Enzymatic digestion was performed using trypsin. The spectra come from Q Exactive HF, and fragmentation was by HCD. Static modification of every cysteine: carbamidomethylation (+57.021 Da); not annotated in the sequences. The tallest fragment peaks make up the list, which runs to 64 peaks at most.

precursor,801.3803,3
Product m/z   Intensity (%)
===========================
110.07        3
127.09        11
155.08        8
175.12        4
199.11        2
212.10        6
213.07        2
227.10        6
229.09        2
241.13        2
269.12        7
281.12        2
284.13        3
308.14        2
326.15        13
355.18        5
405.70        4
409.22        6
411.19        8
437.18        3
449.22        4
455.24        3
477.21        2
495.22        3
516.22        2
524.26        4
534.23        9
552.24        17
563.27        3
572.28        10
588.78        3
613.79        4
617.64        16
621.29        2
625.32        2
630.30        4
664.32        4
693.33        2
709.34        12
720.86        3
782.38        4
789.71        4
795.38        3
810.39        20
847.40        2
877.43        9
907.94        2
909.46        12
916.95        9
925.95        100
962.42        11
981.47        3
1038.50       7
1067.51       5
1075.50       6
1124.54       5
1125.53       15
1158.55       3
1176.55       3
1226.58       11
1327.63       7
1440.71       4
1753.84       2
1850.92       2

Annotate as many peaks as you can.
mz,ion
110.07,Imm-H
127.09,a2
155.08,b2
175.12,y1
199.11,PT internal
212.10,b3
227.10,PE internal
241.13,a4
269.12,b4
284.13,GPE internal
308.14,b5-H2O
326.15,b5
355.18,y5(2+)
405.70,y6(2+)
409.22,y3
411.19,PPTD internal
455.24,y7(2+)
495.22,PGGGPE internal
534.23,b7-H2O
552.24,b7
563.27,y9(2+)
572.28,y4
613.79,y10(2+)
625.32,PPTDLT internal
664.32,y11(2+)
709.34,y5
720.86,y12(2+)
782.38,y22(3+)
795.38,parent-H2O(3+)
810.39,y6
847.40,b10
877.43,y15(2+)
909.46,y7
916.95,y16-H2O(2+)
925.95,y16(2+)
962.42,b11
981.47,y17-H2O(2+)
1038.50,y8
1067.51,y19(2+)
1075.50,b12
1124.54,y21(2+)
1125.53,y9
1158.55,b13-H2O
1176.55,b13
1226.58,y10
1327.63,y11
1440.71,y12
1753.84,y15

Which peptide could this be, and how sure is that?
GPGGGPEPPTDLTTSEVTHYSFR, very strong, 99%